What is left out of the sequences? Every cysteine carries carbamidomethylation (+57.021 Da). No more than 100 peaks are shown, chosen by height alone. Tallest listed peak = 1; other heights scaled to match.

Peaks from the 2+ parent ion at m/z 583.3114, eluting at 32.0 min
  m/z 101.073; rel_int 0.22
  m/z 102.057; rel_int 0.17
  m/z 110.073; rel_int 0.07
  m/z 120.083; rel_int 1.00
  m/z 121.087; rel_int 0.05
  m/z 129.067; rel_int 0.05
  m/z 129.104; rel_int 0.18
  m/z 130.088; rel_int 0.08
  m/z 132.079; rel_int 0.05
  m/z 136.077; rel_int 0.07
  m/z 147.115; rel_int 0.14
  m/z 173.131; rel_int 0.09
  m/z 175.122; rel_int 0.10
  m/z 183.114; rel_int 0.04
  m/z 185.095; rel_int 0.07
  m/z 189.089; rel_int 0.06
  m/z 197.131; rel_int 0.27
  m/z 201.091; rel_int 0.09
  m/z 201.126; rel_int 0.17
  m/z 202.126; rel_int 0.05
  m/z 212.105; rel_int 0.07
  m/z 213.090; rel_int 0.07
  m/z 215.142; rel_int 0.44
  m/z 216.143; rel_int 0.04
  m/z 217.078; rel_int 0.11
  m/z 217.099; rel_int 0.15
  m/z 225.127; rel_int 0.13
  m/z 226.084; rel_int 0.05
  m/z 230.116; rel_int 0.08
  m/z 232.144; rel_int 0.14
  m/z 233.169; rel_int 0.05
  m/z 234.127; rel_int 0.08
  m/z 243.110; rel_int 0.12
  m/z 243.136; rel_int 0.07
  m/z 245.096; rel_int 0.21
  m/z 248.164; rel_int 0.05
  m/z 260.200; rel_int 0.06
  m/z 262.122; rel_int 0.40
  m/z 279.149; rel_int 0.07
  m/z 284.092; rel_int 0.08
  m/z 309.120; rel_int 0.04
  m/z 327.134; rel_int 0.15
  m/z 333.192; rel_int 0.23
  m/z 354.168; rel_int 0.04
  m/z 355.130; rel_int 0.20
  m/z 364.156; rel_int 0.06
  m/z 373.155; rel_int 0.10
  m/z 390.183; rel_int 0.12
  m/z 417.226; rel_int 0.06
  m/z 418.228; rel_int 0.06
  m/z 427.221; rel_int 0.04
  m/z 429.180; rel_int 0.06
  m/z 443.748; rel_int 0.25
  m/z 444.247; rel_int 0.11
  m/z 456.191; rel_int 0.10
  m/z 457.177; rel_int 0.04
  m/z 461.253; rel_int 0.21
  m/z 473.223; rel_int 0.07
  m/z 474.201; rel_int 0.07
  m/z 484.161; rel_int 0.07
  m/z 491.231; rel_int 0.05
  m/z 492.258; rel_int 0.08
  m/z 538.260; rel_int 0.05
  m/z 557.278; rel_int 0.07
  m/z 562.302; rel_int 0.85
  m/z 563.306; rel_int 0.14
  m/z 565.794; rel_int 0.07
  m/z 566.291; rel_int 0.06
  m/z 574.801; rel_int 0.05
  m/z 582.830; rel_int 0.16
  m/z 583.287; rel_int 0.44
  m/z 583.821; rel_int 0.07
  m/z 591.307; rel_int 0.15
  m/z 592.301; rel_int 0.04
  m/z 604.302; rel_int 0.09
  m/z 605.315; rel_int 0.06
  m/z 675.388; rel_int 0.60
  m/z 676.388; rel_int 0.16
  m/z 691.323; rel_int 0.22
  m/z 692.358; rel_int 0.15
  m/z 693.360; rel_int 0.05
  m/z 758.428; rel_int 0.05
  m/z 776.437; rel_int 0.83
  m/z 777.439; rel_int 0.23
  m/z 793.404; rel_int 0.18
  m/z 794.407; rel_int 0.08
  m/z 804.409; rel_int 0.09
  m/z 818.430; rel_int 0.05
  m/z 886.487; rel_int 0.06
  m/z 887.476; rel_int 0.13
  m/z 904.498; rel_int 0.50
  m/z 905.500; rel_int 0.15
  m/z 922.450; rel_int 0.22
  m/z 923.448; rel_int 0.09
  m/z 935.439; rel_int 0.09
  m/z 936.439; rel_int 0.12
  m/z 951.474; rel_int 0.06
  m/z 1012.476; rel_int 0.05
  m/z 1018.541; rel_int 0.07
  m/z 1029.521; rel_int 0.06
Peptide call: FNQTLTQTGR
Confidence in the match: confident, 99%
Alternative assignments: none close
Calculated mass: 1164.5887 Da
Error: +16.7 ppm
Source protein: DNA polymerase I (polA, A0A1D2LXK9)
Residues whose order the peaks leave open: none
Fragment matches:
F immonium: 120.083
y5: 562.302
y7: 776.437
y6: 675.388
y8: 904.498
int(TL): 215.142
b2: 262.122
int(TL-H2O): 197.131
y8-H2O^2: 443.748
y3: 333.192
y7 iso1: 777.439
Q immonium: 101.073
y4: 461.253
b2-NH3: 245.096
y6 iso1: 676.388
y8 iso1: 905.500
y2: 232.144
y5 iso1: 563.306
y8-NH3: 887.476
b3: 390.183
int(NQ): 243.110
y8-H2O^2 iso1: 444.247
b3-NH3: 373.155
y1: 175.122
a2: 234.127
int(QT): 230.116
b4-H2O: 473.223
b4-NH3: 474.201
y9: 1018.541
int(QT-H2O): 212.105
y8-H2O: 886.487
b4: 491.231
F immonium iso1: 121.087
y7-H2O: 758.428
precursor-NH3^2: 574.801
int(TL) iso1: 216.143
Apparently also in the isolation window: SEFLSSNNNR (2+), giving b3 364.156, y6 691.323, y7 804.409, y8 951.474

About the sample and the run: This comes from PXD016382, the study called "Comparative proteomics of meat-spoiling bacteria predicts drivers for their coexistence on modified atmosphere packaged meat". Sample details: material: bacterial cells; medium: meat simulation medium; time: exponential growth phase. Peptides were generated by digestion with trypsin. The mass spectrometer used was Q Exactive HF-X, with HCD as the fragmentation method.